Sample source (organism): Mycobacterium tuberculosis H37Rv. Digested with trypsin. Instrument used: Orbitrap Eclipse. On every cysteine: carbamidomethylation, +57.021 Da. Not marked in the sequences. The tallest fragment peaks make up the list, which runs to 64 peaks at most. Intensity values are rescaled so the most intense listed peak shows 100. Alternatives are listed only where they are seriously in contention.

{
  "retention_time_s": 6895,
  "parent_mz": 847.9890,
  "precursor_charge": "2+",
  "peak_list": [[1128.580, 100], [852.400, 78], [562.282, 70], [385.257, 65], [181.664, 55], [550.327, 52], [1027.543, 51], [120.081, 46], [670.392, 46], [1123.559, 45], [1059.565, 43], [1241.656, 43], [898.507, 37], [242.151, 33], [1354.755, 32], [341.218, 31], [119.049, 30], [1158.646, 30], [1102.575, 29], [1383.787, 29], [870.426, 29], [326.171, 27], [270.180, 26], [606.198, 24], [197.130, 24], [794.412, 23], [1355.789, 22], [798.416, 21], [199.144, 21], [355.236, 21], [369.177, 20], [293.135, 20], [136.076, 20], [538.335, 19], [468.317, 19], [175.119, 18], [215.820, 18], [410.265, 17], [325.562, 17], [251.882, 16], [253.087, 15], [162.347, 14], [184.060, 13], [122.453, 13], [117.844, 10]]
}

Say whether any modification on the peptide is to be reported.
No.

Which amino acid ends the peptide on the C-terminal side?
R (arginine).

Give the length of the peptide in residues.
Length: 16 residues.

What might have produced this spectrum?
VVAALLTELDGIDPLR
Reliability: firm, 99%
Also possible: none

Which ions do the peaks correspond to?
y_10 at 1128.58 | y_3 at 385.26 | y_9 at 1027.54 | y_6 at 670.39 | y_11 at 1241.66 | y_8 at 898.51 | internal-VAA at 242.15 | y_12 at 1354.76 | b_4 at 341.22 | internal-IDP at 326.17 | b_3 at 270.18 | b_2 at 199.14 | internal-VAAL at 355.24 | y_1 at 175.12

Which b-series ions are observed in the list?
b2, b3 and b4.

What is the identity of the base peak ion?
That's y_10 at m/z 1128.580, in other words the last 10 residues (TELDGIDPLR), charge 1+.

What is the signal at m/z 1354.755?
The peak at m/z 1354.755 is assigned to y_12, which represents the last 12 residues (LLTELDGIDPLR), charge 1+.

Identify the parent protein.
Conserved ATPase (Rv0435c, P96281), residues 585 to 600.